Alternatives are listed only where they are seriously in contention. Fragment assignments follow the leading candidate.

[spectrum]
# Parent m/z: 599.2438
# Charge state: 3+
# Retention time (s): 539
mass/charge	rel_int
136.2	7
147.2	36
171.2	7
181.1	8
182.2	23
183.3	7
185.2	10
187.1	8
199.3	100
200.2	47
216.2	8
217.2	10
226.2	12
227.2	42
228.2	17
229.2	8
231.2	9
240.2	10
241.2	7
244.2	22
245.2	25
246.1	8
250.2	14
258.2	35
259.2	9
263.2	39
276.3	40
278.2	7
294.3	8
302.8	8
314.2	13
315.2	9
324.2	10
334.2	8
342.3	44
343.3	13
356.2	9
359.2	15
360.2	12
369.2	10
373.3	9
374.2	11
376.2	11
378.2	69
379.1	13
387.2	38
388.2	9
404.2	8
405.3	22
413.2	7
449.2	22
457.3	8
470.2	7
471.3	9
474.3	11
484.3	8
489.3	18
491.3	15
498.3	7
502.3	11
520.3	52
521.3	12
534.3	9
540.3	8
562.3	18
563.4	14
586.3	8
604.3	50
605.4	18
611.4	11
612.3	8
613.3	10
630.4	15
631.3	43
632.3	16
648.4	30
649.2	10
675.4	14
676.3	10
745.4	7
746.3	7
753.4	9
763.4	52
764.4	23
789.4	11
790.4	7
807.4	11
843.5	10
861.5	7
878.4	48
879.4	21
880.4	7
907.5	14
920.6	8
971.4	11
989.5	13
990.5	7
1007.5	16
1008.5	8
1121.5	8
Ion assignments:
m/z 147.2: y1
m/z 199.3: a2
m/z 227.2: b2
m/z 258.2: y2-H2O
m/z 276.3: y2
m/z 314.2: a3
m/z 342.3: b3
m/z 405.3: y3
m/z 471.3: b4-H2O
m/z 489.3: b4
m/z 502.3: y4-H2O
m/z 520.3: y4
m/z 521.3: y4 isotope
m/z 604.3: b5
m/z 605.4: b5 isotope
m/z 631.3: y5-NH3
m/z 632.3: y5-NH3 isotope
m/z 648.4: y5
m/z 649.2: y5 isotope
m/z 675.4: b6
m/z 745.4: y6-H2O
m/z 763.4: y6
m/z 764.4: y6 isotope
m/z 789.4: b7
m/z 790.4: b7 isotope
m/z 861.5: y7-NH3
m/z 878.4: y7
m/z 879.4: y7 isotope
m/z 1007.5: y8
m/z 1008.5: y8 isotope
m/z 1121.5: y9
Best match: IIDM(+15.99)DANEDDQDEEK (near certain)
Calculated mass: 1794.7102 Da | Bond coverage: 13 of 14 | Protein match: Heat shock protein 83 (412150, A0A7M7R608) | Residues: 780-794 | Protein's organism: Apis mellifera | Residues whose order the peaks leave open: none

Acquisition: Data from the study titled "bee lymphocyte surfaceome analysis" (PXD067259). Biological source: Apis mellifera. Experimental condition: material: hemocytes; extract: cell-surface tryptic shaving peptides. Peptides were generated by digestion with trypsin. Which instrument and fragmentation? Orbitrap Exploris 240 and HCD. The fragment scans are low resolution (about ±0.5 m/z).